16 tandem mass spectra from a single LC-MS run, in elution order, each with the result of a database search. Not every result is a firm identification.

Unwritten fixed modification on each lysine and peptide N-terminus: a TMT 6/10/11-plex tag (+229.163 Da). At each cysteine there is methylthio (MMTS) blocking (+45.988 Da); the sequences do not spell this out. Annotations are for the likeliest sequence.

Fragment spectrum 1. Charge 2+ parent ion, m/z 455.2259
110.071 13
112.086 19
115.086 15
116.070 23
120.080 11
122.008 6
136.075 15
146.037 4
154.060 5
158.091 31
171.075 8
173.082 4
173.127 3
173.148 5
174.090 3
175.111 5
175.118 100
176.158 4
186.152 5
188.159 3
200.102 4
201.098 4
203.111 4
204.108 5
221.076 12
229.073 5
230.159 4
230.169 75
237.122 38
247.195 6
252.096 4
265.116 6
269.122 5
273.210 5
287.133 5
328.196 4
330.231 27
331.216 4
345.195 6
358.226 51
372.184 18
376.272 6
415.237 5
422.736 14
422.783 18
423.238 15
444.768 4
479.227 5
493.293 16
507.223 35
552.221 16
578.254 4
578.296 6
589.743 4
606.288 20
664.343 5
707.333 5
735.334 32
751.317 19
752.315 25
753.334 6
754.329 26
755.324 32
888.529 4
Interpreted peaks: none made
Match: no reliable match

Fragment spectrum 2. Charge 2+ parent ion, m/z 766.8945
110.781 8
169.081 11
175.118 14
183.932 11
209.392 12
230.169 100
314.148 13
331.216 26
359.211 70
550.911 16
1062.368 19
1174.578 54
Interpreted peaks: none made
Match: none found

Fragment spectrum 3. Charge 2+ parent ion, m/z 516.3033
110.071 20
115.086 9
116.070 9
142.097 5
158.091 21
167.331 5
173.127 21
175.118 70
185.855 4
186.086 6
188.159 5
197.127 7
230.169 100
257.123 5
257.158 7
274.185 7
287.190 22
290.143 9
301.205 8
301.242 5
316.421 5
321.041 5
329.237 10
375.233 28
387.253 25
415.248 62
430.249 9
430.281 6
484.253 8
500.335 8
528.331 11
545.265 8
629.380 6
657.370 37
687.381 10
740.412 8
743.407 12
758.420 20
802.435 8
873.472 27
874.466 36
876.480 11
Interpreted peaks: y1 +R = 175.12, y2 +V = 274.19, y3 +T = 375.23, b1 +G = 287.19, b2 +Q = 415.25, b3 +I = 528.33, b4 +E = 657.37, b5 +T = 758.42, y1-NH3 = 158.09, y2-NH3 = 257.16, b5-H2O = 740.41, a2 = 387.25, a3 = 500.34, a4 = 629.38, whole tag = 230.17
Match: GQIETVR
Probability: 0.75
Close rivals: GQEITVR, probability 0.05; other, probability 0.20

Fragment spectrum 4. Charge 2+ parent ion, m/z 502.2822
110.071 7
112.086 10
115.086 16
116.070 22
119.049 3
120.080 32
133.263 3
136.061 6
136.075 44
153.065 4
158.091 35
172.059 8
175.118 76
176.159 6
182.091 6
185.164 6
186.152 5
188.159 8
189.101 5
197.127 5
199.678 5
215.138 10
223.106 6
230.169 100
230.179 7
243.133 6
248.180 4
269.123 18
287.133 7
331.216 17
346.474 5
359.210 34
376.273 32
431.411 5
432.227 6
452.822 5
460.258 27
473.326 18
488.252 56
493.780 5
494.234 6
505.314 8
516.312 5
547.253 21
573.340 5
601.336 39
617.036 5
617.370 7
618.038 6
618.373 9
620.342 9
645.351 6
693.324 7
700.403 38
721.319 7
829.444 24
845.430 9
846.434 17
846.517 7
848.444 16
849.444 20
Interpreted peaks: none made
Match: unknown

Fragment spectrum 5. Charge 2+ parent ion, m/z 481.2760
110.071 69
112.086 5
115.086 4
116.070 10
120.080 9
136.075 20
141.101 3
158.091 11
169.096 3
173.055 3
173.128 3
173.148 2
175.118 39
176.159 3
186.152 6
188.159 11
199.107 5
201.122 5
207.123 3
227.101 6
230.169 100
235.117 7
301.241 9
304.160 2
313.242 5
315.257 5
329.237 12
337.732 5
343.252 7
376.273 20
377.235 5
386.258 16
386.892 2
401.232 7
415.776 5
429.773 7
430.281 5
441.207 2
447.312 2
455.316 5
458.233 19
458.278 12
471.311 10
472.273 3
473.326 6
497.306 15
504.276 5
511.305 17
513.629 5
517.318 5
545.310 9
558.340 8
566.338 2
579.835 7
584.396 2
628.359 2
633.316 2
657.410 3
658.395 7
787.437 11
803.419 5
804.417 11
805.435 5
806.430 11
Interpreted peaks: none made
Match: unknown

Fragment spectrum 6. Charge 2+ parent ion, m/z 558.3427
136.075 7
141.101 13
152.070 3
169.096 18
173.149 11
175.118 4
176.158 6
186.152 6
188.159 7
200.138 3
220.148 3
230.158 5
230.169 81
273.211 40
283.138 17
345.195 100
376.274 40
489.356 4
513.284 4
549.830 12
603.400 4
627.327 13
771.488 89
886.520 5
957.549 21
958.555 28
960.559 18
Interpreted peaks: none made
Match: no confident match

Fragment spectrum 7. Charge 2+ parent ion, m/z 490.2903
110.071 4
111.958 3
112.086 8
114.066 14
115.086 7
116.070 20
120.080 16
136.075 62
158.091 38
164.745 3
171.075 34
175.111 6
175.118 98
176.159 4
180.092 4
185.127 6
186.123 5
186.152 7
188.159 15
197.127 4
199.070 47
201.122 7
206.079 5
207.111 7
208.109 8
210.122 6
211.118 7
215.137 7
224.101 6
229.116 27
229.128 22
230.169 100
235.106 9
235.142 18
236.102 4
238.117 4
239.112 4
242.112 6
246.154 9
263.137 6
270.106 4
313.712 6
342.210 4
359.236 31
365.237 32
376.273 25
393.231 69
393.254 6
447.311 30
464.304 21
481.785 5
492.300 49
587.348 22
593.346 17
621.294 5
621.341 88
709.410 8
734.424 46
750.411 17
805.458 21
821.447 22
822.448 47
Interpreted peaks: none made
Match: unassigned

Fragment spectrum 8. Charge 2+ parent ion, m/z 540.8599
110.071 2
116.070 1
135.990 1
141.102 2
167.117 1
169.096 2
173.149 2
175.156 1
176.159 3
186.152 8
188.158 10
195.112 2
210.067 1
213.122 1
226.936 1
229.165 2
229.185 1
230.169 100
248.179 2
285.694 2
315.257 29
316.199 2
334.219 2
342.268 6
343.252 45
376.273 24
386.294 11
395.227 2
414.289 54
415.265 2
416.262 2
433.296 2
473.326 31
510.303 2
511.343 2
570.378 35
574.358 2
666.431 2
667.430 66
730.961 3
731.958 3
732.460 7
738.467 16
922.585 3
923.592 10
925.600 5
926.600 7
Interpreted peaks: none made
Match: no reliable match

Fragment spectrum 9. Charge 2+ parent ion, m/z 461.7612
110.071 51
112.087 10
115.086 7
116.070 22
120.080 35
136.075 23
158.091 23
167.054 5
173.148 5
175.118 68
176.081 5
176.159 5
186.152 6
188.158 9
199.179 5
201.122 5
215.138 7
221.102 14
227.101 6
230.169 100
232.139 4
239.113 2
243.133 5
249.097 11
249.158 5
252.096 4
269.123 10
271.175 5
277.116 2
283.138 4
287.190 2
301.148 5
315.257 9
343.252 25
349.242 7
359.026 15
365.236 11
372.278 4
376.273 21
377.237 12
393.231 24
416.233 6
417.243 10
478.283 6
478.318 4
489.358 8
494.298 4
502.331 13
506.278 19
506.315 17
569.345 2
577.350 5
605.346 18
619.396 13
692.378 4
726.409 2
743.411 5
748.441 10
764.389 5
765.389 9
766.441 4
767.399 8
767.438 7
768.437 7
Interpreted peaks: none made
Match: none found

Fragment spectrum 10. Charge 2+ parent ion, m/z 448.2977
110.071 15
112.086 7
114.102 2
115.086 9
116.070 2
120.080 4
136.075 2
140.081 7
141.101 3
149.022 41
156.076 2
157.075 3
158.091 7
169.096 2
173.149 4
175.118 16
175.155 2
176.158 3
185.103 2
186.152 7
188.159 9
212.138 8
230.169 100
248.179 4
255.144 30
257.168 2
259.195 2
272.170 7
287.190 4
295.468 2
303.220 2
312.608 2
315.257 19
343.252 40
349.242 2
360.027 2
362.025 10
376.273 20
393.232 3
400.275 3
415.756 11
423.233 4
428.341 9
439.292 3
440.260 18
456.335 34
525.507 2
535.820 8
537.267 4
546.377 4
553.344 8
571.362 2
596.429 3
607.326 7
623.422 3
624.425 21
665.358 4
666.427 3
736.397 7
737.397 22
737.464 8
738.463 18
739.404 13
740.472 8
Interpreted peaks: none made
Match: unknown

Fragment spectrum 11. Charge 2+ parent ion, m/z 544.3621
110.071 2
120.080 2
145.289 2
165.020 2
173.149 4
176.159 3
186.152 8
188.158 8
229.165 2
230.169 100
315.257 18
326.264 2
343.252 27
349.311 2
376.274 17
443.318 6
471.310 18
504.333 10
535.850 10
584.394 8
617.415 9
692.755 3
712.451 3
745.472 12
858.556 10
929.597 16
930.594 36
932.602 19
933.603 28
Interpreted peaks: none made
Match: unidentified

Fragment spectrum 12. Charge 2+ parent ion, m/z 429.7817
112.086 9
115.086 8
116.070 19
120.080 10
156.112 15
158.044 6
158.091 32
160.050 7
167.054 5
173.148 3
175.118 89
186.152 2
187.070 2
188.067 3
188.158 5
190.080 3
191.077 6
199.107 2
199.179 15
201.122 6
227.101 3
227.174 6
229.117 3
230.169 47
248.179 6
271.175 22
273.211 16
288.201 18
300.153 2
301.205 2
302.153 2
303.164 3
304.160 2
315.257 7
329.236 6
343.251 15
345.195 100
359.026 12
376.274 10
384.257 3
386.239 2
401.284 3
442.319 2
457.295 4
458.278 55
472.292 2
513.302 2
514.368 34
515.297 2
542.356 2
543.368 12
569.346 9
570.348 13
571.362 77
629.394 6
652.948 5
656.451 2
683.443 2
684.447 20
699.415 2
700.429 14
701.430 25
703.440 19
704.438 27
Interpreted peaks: none made
Match: unknown

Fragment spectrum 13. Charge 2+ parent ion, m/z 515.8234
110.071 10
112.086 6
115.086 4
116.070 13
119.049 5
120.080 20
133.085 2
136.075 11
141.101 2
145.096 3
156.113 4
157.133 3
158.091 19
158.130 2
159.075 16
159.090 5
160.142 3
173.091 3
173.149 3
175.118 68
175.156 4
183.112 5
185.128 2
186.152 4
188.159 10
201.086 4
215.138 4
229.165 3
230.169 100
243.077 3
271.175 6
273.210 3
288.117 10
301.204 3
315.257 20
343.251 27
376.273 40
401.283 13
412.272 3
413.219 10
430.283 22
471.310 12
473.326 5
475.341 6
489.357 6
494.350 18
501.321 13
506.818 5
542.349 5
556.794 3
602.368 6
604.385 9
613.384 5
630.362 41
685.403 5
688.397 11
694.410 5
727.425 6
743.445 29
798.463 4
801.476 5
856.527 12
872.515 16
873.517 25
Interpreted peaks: y1 +R = 175.12, y3 +IL = 401.28, y6 +SAE = 688.40, b1 +L = 343.25, b2 +S = 430.28, b3 +A = 501.32, b4 +E = 630.36, b5 +I = 743.45, b6 +L = 856.53, y1-NH3 = 158.09, y2-NH3 = 271.18, b2-H2O = 412.27, a1 = 315.26, a3 = 473.33, a4 = 602.37, p-H2O(2+) = 506.82, internal SAE = 288.12, imm(R-NH3) = 112.09, whole tag = 230.17
Match: LSAEILR
Probability: 0.70
Close rivals: other, probability 0.30

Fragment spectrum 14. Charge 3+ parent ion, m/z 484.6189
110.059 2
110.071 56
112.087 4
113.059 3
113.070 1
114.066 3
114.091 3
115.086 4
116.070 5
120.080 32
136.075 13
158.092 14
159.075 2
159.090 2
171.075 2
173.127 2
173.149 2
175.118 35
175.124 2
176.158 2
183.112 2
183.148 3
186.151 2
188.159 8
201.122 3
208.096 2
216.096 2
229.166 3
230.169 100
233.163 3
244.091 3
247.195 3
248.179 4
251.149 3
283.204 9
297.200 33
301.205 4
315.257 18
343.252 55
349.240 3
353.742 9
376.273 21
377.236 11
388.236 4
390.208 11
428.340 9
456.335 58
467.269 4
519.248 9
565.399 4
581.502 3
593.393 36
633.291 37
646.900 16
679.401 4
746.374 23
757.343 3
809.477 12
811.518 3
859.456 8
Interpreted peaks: y1 +R = 175.12, y4 +GSA = 390.21, y5 +E = 519.25, y6 +N = 633.29, y7 +L = 746.37, y8 +L = 859.46, b1 +L = 343.25, b2 +L = 456.34, b3 +H = 593.39, b3(2+) = 297.20, b4(2+) +L = 353.74, y1-NH3 = 158.09, a1 = 315.26, a2 = 428.34, a3 = 565.40, internal SA = 159.08, internal GSA = 216.10, internal NE = 244.09, internal LH = 251.15, imm(H) = 110.07, imm(R-NH3) = 112.09, whole tag = 230.17
Match: LLHLLNEGSAR
Probability: 0.95
Formula: C61[13C]4H111N18[15N]O18

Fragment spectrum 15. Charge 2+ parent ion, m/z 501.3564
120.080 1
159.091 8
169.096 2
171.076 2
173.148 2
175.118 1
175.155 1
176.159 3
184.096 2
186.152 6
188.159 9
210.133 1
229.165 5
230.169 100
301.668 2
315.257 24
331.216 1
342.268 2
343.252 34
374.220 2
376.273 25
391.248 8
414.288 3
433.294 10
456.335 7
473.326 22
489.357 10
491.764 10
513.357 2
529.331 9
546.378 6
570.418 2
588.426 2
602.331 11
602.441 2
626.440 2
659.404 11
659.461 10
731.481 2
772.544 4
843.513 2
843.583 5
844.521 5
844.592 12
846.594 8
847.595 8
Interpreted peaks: none made
Match: no confident match

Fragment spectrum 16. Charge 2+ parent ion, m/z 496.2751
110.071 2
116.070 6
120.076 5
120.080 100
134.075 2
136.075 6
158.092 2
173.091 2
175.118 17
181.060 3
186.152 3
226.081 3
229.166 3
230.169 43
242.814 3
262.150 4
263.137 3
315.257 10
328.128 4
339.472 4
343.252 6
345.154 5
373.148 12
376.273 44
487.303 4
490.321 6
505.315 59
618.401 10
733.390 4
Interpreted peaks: none made
Match: no peptide assigned

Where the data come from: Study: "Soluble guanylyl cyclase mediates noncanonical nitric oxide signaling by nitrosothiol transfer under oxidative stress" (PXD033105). The study covers Mus musculus and Rattus norvegicus. Digested with trypsin. These spectra were measured on Q Exactive HF.